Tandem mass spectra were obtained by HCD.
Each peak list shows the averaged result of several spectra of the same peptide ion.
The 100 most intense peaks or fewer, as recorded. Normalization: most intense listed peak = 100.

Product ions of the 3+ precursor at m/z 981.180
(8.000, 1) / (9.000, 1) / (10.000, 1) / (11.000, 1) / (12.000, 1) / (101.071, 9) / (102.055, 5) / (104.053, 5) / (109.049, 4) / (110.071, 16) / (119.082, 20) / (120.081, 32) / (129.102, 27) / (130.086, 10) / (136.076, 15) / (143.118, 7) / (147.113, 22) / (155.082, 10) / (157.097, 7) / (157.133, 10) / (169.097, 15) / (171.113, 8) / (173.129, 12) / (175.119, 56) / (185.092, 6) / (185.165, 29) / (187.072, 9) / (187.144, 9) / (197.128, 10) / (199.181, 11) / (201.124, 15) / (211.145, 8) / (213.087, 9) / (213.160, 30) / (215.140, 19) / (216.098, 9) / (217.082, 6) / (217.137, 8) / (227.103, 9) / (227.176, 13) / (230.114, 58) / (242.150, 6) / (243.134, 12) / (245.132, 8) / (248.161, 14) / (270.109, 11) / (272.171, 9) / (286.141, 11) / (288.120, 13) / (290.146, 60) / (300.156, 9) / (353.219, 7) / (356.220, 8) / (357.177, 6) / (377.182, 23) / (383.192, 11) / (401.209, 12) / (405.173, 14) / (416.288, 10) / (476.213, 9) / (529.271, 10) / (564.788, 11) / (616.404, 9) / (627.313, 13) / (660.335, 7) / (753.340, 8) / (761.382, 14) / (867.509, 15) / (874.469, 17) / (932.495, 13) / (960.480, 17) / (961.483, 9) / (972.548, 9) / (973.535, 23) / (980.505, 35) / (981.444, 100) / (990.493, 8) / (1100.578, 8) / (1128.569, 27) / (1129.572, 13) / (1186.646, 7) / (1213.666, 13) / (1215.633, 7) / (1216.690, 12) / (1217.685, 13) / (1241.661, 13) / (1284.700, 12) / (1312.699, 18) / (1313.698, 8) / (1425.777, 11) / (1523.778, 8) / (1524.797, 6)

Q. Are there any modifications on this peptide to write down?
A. Yes, the peptide carries deamidation on N25.

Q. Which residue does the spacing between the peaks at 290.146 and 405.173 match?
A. The gap comes to 115.027. The residue that fits is asparagine (N) with deamidation, residue mass 115.027.

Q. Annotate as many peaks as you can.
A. 175.119 y1, 290.146 y2, 405.173 y3, 476.213 y4, 660.335 y6, 761.382 y7, 874.469 y8, 973.535 y9, 1186.646 y11, 960.480 b8, 529.271 b9++, 1128.569 b10, 564.788 b10++, 1241.661 b11, 1312.699 b12, 1425.777 b13, 932.495 a8, 1100.578 a10, 1213.666 a11, 1284.700 a12, 300.156 int(IAN[+0.9840]), 353.219 int(PAIA), 102.055 E immonium, 120.081 F immonium, 961.483 b8 13C, 1129.572 b10 13C, 1313.698 b12 13C

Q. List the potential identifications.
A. FETERPSLPAIALNTDNVVLTAIAN[+0.9840]DR, probability 99%

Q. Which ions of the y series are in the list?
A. y1, y2, y3, y4, y6, y7, y8, y9 and y11.

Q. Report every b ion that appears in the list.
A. b8, b9, b10, b11, b12 and b13.